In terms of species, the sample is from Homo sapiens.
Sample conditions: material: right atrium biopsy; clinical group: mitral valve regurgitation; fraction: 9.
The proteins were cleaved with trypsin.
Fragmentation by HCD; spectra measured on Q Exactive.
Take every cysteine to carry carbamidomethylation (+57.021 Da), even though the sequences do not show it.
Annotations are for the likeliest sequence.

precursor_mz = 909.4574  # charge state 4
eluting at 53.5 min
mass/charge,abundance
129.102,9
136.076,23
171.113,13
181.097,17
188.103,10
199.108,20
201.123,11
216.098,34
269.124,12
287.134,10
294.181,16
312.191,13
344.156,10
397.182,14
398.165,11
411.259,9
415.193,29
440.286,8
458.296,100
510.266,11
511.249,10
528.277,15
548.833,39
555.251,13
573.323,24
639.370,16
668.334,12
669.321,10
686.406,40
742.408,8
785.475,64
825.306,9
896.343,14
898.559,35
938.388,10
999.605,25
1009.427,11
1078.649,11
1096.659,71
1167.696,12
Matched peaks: 458.296 y4, 573.323 y5 +D, 686.406 y6 +L, 785.475 y7 +V, 898.559 y8 +I, 999.605 y9 +T, 1096.659 y10 +P, 548.833 y10++, 1167.696 y11 +A, 216.098 b2 +NT, 287.134 b3 +A, 344.156 b4 +G, 415.193 b5 +A, 528.277 b6 +I, 129.102 y1-H2O, 440.286 y4-H2O, 1078.649 y10-H2O, 269.124 b3-H2O, 397.182 b5-H2O, 398.165 b5-NH3, 510.266 b6-H2O, 511.249 b6-NH3, 668.334 b8-H2O, 669.321 b8-NH3, 188.103 a2, 171.113 int. PT-CO, 181.097 int. PT-H2O, 199.108 int. PT, 201.123 int. IS, 294.181 int. PTI-H2O, 312.191 int. PTI, 411.259 int. PTIV, 639.370 int. PTIVLD, 136.076 Imm-Y
Hits:
1. NTAGAISAPSESTETIICKDEYEAPTIVLDPTIK [0.90]
Modifications: only the fixed ones
Elemental formula: C157H256N38O58S
Theoretical neutral mass: 3633.7971 Da
Error: +0.9 ppm
Bond coverage: 13 of 33
Taxon: Homo sapiens